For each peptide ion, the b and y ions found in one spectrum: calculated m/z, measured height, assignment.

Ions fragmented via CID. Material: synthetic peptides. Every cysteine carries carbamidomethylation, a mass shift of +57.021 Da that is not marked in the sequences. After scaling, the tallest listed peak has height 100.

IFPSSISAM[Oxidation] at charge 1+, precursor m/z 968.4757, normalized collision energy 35
324.1224	2	y3
437.2065	2	y4
524.2385	3	y5
532.2766	2	b5
645.3607	20	b6
708.3232	100	y7
732.3926	4	b7
803.4298	18	b8
855.3917	3	y8

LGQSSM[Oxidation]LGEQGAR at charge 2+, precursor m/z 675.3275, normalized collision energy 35
246.1561	3	y2
299.1714	9	b3
303.1775	23	y3
386.2034	5	b4
431.2361	36	y4
473.2354	5	b5
482.7295	1	y9++
526.2455	1	y10++
560.2787	20	y5
590.2748	26	y11++
617.3002	100	y6
618.7855	31	y12++
620.2708	12	b6
730.3842	47	y7
733.3549	17	b7
790.3763	5	b8
877.4196	34	y8
919.4189	13	b9
964.4517	38	y9
1047.4775	11	b10
1051.4836	53	y10
1104.4990	2	b11
1175.5361	12	b12
1179.5422	1	y11

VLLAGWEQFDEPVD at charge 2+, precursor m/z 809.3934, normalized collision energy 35
233.1132	1	y2
326.2438	7	b3
330.1660	42	y3
397.2809	5	b4
454.3024	2	b5
459.2086	8	y4
574.2355	11	y5
640.3817	41	b6
721.3039	28	y6
769.4243	24	b7
849.3625	13	y7
897.4828	26	b8
978.4051	28	y8
1044.5513	21	b9
1159.5782	24	b10
1164.4844	4	y9
1221.5059	6	y10
1288.6208	100	b11
1292.5430	11	y11
1385.6736	1	b12